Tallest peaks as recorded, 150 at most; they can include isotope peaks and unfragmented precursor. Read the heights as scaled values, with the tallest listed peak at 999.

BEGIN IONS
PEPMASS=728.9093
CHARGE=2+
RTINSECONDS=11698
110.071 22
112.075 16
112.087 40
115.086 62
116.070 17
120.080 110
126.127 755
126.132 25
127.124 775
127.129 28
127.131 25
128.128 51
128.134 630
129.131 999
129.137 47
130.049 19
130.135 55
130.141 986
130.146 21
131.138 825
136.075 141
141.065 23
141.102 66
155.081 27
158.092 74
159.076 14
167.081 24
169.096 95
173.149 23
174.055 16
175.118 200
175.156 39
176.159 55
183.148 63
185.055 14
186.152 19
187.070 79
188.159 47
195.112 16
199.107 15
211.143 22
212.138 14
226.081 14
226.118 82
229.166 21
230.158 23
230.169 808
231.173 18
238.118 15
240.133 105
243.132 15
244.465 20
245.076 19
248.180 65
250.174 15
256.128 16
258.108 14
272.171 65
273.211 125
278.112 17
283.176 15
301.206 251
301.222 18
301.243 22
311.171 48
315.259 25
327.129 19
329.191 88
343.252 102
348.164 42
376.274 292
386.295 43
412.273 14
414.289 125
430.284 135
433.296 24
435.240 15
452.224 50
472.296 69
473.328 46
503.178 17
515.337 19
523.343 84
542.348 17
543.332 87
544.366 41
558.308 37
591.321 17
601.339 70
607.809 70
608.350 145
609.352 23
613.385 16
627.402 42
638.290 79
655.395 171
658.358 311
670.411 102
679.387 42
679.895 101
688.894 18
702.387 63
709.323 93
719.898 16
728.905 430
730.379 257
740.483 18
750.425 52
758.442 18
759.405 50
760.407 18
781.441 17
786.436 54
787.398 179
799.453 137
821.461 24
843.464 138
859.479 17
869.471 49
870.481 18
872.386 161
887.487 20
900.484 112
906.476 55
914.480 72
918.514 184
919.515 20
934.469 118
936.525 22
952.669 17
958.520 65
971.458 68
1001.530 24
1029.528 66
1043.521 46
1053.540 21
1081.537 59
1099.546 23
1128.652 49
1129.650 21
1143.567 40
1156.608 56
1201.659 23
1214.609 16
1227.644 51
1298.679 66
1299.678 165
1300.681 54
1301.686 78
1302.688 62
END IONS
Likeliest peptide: [+229.1629]-ALEDEFFK[+229.1629], probability 0.99
Chemical formula: C63[13C]8H107N11[15N]2O19
Calculated monoisotopic mass: 1455.8015 Da
Intensity explained: 61%
Order not shown by the fragments: none
Annotation: y1 at 376.274; y2 at 523.343; y3 at 670.411; y4 at 799.453; y5 at 914.480; y6 at 1043.521; y7 at 1156.608; b1 at 301.206; b2 at 414.289; b3 at 543.332; b4 at 658.358; b5 at 787.398; b6 at 934.469; b7 at 1081.537; y4-18 at 781.441; a1 at 273.211; a2 at 386.295; a3 at 515.337; a5 at 759.405; a6 at 906.476; a7 at 1053.540; precursor-18^2 at 719.898; precursor^2 at 728.905; Imm-F at 120.080; whole tag at 230.169; reporter at 126.127; reporter at 126.132; reporter at 127.124; reporter at 127.129; reporter at 127.131; reporter at 128.128; reporter at 128.134; reporter at 129.131; reporter at 129.137; reporter at 130.135; reporter at 130.141; reporter at 130.146; reporter at 131.138; whole tag iso1 at 231.173; a5 iso1 at 760.407

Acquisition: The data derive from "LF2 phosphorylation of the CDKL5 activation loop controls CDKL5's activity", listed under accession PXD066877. Sample species: Chlamydomonas reinhardtii. Sample conditions: method: TMT 6-plex, Q Exactive Plus. The protease used was trypsin. Fragmentation used: HCD.